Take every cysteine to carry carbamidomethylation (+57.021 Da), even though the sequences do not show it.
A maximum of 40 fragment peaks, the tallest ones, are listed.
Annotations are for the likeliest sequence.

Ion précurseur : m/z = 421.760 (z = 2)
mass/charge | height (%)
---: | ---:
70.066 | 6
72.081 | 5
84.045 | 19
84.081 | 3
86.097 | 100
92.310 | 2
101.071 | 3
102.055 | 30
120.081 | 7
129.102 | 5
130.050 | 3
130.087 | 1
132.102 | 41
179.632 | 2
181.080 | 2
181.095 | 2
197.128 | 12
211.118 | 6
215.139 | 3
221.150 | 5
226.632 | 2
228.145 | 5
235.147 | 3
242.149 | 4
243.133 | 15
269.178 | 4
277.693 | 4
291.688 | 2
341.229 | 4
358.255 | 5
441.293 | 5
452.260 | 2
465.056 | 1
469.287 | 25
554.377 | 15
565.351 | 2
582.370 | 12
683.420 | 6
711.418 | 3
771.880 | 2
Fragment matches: [(84.045, "E-H2O immonium"), (86.097, "L/I immonium"), (101.071, "Q immonium"), (102.055, "E immonium"), (132.102, "y1"), (211.118, "b2-NH3"), (226.632, "b4-NH3 2+"), (228.145, "b2"), (235.147, "b4 2+"), (242.149, "int(LQ)"), (243.133, "y2-H2O"), (291.688, "b5 2+"), (341.229, "b3"), (441.293, "a4"), (452.260, "b4-NH3"), (469.287, "b4"), (554.377, "a5"), (582.370, "b5"), (683.420, "a6"), (711.418, "b6")]
Interpretation: ARLQLEL
Match probability: 95%
Lower-ranked matches: none
Modifications: none
Chemical formula: C37H67N11O11
Calculated mass: 841.5022 Da
Share of listed intensity explained: 80%
Specificity: one end was not made by the enzyme
Stretches of unproven order: A1-R2

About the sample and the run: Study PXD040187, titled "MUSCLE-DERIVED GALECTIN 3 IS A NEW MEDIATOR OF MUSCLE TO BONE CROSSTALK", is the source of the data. Organism(s): Mus musculus. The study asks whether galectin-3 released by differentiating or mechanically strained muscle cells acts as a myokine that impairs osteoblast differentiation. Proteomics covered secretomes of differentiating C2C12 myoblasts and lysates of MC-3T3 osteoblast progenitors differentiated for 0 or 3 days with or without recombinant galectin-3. The sample was digested using trypsin. Recorded on Q Exactive.